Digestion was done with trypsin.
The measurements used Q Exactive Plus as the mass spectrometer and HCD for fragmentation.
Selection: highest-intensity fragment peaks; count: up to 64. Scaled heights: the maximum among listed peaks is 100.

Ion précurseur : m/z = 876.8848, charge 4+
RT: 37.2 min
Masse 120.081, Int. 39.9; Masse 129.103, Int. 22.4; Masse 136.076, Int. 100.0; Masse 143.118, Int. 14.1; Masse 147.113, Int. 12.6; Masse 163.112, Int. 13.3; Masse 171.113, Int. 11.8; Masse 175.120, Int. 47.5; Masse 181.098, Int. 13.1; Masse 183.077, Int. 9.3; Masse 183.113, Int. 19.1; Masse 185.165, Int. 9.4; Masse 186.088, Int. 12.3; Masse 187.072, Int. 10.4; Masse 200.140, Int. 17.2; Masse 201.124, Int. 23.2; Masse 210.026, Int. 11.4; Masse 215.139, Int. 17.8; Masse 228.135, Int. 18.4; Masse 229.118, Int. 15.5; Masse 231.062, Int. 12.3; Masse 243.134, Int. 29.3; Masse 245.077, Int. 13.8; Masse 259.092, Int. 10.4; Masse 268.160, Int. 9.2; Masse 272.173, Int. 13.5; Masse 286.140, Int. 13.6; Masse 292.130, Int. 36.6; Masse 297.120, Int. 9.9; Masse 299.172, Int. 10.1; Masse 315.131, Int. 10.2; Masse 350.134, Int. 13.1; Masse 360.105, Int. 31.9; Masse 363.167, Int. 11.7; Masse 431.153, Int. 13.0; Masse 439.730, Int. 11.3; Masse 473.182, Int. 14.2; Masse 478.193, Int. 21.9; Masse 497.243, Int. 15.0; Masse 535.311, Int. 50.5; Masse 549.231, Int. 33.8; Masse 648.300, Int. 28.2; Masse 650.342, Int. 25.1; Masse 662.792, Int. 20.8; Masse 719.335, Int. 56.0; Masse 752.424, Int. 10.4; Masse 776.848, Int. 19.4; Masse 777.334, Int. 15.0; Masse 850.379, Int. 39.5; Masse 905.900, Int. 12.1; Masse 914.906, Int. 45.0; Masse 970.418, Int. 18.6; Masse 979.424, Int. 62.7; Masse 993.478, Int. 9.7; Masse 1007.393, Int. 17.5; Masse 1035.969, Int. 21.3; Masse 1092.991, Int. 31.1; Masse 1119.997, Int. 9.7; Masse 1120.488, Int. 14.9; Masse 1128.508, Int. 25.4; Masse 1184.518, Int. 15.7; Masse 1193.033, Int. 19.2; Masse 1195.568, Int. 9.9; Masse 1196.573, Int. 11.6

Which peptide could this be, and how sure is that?
ADYQAVDDEIEANLEEFDISEDDIDDGFRR
Match probability: 0.99
Other candidates: none close

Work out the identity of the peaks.
immonium F = 120.081, immonium Y = 136.076, internal-AV-CO = 143.118, internal-AV = 171.113, y1 = 175.120, internal-IS-H2O = 183.113, internal-AN = 186.088, b2 = 187.072, internal-NL-CO = 200.140, internal-IS = 201.124, internal-EI-CO = 215.139, internal-NL = 228.135, internal-DI = 229.118, internal-DD = 231.062, internal-EI = 243.134, internal-DE = 245.077, internal-EE = 259.092, y4 2+ = 268.160, internal-AVD = 286.140, internal-YQ = 292.130, internal-EAN-H2O = 297.120, internal-QAV = 299.172, internal-EAN = 315.131, b3 = 350.134, internal-DDE = 360.105, internal-YQA = 363.167, y7 2+ = 439.730, b4 = 478.193, y8 2+ = 497.243, y4 = 535.311, b5 = 549.231, b6 = 648.300, y5 = 650.342, y11 2+ = 662.792, y12 2+ = 719.335, y13 2+ = 776.848, y14 2+ = 850.379, y15-H2O 2+ = 905.900, y15 2+ = 914.906, y16-H2O 2+ = 970.418, y16 2+ = 979.424, y8 = 993.478, b9 = 1007.393, y17 2+ = 1035.969, y18 2+ = 1092.991, y19-NH3 2+ = 1119.997, b10 = 1120.488, y19 2+ = 1128.508, y20-NH3 2+ = 1184.518, y20 2+ = 1193.033

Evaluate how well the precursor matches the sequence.
The calculated m/z comes out at 876.8854, for an error of -0.7 ppm.

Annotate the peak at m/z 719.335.
What appears at m/z 719.335 is y12 2+, namely the last 12 residues (ISEDDIDDGFRR), charge 2+.

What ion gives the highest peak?
The identity of the m/z 136.076 peak is immonium Y: the immonium ion of tyrosine.